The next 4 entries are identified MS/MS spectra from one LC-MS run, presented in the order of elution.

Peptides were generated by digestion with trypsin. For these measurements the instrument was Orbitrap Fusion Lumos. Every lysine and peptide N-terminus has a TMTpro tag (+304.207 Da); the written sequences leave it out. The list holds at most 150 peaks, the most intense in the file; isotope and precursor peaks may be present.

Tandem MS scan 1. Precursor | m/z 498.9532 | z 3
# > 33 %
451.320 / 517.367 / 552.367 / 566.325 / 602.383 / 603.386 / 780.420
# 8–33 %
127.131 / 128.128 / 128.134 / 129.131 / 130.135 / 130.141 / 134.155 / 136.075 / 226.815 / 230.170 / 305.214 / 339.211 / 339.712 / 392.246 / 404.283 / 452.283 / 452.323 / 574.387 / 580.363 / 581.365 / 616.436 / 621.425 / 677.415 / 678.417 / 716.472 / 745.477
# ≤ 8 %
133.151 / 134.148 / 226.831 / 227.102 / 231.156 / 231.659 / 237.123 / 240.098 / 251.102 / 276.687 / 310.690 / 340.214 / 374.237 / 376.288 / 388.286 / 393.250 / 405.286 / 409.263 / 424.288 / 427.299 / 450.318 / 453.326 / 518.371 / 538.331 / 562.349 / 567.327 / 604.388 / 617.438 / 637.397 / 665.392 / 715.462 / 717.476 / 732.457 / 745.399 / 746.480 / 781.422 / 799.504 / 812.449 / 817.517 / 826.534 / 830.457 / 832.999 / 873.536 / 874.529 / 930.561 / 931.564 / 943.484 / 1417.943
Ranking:
1. FNVDYTK (0.99)
Annotated peaks:
y1+: 451.320
y2+: 552.367
y2++: 276.687
y4+: 830.457
b1+: 452.283
b2+: 566.325
b3+: 665.392
b4+: 780.420
b5+: 943.484
y4-H2O+: 812.449
a1+: 424.288
a2+: 538.331
a3+: 637.397
imm(Y): 136.075
intact tag: 305.214
tag reporter: 127.131
tag reporter: 128.128
tag reporter: 128.134
tag reporter: 129.131
tag reporter: 130.135
tag reporter: 130.141
tag reporter: 133.151
tag reporter: 134.148
tag reporter: 134.155
y1+ iso1: 452.323
y1+ iso2: 453.326
b2+ iso1: 567.327
b4+ iso1: 781.422

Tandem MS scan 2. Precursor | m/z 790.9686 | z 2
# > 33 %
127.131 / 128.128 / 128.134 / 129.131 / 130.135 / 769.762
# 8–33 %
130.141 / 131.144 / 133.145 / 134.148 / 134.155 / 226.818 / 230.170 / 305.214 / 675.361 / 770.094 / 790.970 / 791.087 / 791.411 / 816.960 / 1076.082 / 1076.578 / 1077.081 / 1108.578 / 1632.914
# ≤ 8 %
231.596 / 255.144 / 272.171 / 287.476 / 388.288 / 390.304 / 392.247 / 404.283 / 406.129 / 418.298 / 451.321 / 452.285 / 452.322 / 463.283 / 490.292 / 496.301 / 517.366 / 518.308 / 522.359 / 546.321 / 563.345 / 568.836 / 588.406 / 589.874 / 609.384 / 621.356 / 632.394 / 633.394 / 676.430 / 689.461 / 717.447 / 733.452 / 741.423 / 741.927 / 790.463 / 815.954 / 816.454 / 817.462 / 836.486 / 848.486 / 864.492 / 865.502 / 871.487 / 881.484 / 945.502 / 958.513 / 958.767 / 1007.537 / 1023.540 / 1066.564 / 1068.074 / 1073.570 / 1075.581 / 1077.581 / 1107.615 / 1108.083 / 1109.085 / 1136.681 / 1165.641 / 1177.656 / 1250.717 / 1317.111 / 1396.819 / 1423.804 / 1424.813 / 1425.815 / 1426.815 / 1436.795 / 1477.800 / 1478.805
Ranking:
1. VLAEMGPQK (0.90)
Annotated peaks:
y1+: 451.321
y3+: 676.430
y4+: 733.452
y5+: 864.492
y8+: 1177.656
b1+: 404.283
b2+: 517.366
b3+: 588.406
b4+: 717.447
b5+: 848.486
p++: 790.970
intact tag: 305.214
tag reporter: 127.131
tag reporter: 128.128
tag reporter: 128.134
tag reporter: 129.131
tag reporter: 130.135
tag reporter: 130.141
tag reporter: 131.144
tag reporter: 133.145
tag reporter: 134.148
tag reporter: 134.155
y1+ iso1: 452.322
Probable co-eluting peptide: SAM(ox)EPVWNGKEFVPR, 3+, precursor 791.10. Ions: y2+ 272.171, b2+ 463.283, y4+ 518.308, y7+ 1136.681, y8+ 1250.717, y9+ 1436.795, y11+ 1632.914

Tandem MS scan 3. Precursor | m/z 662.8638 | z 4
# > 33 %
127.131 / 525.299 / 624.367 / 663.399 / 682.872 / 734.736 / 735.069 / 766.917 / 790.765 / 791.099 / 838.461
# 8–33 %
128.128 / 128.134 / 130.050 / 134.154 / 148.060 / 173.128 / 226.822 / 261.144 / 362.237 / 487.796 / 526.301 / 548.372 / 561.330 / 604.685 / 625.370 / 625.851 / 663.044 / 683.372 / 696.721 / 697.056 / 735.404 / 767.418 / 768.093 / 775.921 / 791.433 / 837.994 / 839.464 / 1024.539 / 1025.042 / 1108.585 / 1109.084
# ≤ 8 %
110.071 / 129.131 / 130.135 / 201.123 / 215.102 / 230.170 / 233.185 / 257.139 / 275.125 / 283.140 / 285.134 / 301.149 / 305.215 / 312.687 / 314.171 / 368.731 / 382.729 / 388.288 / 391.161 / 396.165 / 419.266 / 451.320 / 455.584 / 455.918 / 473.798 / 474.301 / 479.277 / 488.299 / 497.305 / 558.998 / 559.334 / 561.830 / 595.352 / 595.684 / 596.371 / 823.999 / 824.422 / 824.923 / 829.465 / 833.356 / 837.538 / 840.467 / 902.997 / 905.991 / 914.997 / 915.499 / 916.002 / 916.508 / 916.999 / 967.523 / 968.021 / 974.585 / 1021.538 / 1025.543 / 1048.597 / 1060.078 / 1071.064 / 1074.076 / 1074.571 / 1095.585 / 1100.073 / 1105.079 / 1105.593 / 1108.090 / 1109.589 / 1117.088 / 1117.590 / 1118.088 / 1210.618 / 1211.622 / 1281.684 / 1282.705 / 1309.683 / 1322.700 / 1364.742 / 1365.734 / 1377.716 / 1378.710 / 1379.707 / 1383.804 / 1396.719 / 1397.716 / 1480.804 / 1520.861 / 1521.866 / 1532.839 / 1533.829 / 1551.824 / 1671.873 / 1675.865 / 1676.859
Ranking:
1. GYVVDPLGKHHFENVSIE (0.99)
Annotated peaks:
y1+: 148.060
y2+: 261.144
y13++: 905.991
b1+: 362.237
b2+: 525.299
b3+: 624.367
b5+: 838.461
b7+: 1048.597
b10++: 837.994
b10+++: 558.998
b11+++: 604.685
b13+++: 696.721
b14+++: 734.736
y1-H2O+: 130.050
a2+: 497.305
a3+: 596.371
int(SI-CO): 173.128
int(SI): 201.123
int(VD): 215.102
int(HF-CO): 257.139
int(HH): 275.125
int(NVS-H2O): 283.140
int(HF): 285.134
int(NVS): 301.149
int(VVD): 314.171
int(FEN): 391.161
int(PLGKHH): 974.585
imm(H): 110.071
intact tag: 305.215
tag reporter: 127.131
tag reporter: 128.128
tag reporter: 128.134
tag reporter: 129.131
tag reporter: 130.135
tag reporter: 134.154
b2+ iso1: 526.301
b10+++ iso1: 559.334
b3+ iso1: 625.370
b13+++ iso1: 697.056
b14+++ iso1: 735.069
b14+++ iso2: 735.404
b5+ iso1: 839.464
b5+ iso2: 840.467

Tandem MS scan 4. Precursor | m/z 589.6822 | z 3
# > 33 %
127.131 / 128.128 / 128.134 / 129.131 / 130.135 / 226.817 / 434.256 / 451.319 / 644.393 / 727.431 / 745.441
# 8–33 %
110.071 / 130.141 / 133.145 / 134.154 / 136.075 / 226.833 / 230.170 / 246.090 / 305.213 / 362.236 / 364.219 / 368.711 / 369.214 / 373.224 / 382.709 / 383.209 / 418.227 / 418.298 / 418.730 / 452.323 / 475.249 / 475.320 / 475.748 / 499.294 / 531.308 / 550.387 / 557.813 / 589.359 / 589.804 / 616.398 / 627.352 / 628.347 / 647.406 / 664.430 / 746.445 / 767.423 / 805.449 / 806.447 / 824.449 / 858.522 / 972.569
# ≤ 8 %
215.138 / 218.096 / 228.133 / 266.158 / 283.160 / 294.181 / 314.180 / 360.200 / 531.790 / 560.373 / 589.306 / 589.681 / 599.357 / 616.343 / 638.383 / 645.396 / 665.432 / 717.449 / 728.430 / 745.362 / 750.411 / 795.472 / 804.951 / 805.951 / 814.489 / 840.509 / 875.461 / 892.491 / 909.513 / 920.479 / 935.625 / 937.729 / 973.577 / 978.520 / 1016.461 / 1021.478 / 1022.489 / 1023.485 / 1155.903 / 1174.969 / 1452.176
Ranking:
1. EPITINMNVK (0.99)
Annotated peaks:
y1+: 451.319
y2+: 550.387
y3+: 664.430
y4+: 795.472
y5+: 909.513
b1+: 434.256
b2+: 531.308
b3+: 644.393
b4+: 745.441
b5+: 858.522
b6+: 972.569
y3-NH3+: 647.406
y5-NH3+: 892.491
b4-H2O+: 727.431
b5-H2O+: 840.509
a3+: 616.398
a4+: 717.449
p+++: 589.681
int(IT): 215.138
int(NM-CO): 218.096
int(IN): 228.133
int(NM): 246.090
intact tag: 305.213
tag reporter: 127.131
tag reporter: 128.128
tag reporter: 128.134
tag reporter: 129.131
tag reporter: 130.135
tag reporter: 130.141
tag reporter: 133.145
tag reporter: 134.154
y1+ iso1: 452.323
b3+ iso1: 645.396
y3+ iso1: 665.432
b4-H2O+ iso1: 728.430
b4+ iso1: 746.445
b6+ iso1: 973.577